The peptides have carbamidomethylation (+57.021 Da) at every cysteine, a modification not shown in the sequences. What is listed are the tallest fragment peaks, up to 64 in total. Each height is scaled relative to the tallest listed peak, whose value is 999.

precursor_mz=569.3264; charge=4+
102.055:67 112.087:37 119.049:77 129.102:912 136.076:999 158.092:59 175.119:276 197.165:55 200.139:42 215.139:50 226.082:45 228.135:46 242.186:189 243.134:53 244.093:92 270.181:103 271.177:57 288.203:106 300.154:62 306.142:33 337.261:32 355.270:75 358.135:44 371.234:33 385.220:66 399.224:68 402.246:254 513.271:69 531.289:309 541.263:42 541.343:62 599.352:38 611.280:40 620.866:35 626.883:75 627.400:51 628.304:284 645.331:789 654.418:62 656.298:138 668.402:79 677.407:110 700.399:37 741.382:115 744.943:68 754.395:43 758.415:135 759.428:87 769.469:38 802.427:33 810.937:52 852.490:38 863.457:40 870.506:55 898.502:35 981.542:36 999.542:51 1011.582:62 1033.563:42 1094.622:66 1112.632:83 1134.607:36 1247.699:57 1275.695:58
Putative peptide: IKLEGIITRVETYLNENLR - 0.98
Molecular formula: C101H172N28O31
Mass error: +0.9 ppm
Matched intensity: 64%
Bonds covered: 12 of 18
Residues the ladder does not order: I1-K2, E4-I6, T8-E11
What each peak is: 136.08 [imm Y]; 645.33 [y5]; 531.29 [y4]; 628.30 [y5-NH3]; 175.12 [y1]; 402.25 [y3]; 242.19 [b2]; 758.42 [y6]; 741.38 [y6-NH3]; 677.41 [b12 2+]; 288.20 [y2]; 244.09 [int NE]; 668.40 [b12-H2O 2+]; 355.27 [b3]; 626.88 [b11 2+]; 102.06 [imm E]; 385.22 [y3-NH3]; 654.42 [b6]; 300.15 [int LEG]; 158.09 [y1-NH3]; 271.18 [y2-NH3]; 243.13 [int LE]; 810.94 [y13 2+]; 215.14 [int IT]; 228.14 [int LN]; 226.08 [int NE-H2O]; 358.14 [int NEN]; 754.40 [y12 2+]; 200.14 [int LN-CO]; 112.09 [imm R-NH3]; 802.43 [y13-NH3 2+]; 337.26 [b3-H2O]

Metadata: Sampled organism(s): Homo sapiens. Conditions of this sample: material: peripheral blood mononuclear cells; treatment: inflammatory stimulation; extract: nuclear proteins; method: Q Exactive LC-MS/MS. The enzyme used for digestion was trypsin. Peptide fragmentation: HCD.